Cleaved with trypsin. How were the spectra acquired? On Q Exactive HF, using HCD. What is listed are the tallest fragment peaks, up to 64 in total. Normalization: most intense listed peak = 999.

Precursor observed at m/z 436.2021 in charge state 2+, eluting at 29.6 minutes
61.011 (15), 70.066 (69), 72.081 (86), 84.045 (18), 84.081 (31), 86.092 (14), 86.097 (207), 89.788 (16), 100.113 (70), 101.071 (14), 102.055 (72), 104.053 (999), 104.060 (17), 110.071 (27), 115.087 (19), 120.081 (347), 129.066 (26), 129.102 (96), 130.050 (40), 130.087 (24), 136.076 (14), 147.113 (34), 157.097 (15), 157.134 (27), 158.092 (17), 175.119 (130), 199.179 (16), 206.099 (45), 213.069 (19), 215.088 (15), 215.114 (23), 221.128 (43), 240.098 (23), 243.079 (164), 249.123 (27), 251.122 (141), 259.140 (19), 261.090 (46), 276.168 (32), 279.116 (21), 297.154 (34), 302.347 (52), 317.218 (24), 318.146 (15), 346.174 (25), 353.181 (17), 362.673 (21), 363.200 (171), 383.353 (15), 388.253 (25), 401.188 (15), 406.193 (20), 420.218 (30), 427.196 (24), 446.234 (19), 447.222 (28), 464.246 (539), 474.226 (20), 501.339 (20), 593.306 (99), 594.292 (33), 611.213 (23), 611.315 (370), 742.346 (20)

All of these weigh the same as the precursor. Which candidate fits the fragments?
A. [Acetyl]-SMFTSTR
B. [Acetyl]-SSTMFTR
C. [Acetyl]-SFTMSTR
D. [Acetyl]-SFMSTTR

Best fit: A
b and y ions matched: 8 for A, 4 for B, 5 for C and 5 for D.

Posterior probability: 99%
Fragment matches: 175.119 = y1, 276.168 = y2, 363.200 = y3, 464.246 = y4, 611.315 = y5, 742.346 = y6, 130.050 = b1, 261.090 = b2, 158.092 = y1-NH3, 259.140 = y2-NH3, 346.174 = y3-NH3, 446.234 = y4-H2O, 447.222 = y4-NH3, 593.306 = y5-H2O, 594.292 = y5-NH3, 297.154 = y5-H2O 2+, 362.673 = y6-H2O 2+, 243.079 = b2-H2O, 102.055 = a1, 427.196 = precursor-H2O 2+, 221.128 = internal FT-CO, 249.123 = internal FT, 251.122 = internal MF-CO, 279.116 = internal MF, 104.053 = immonium M, 120.081 = immonium F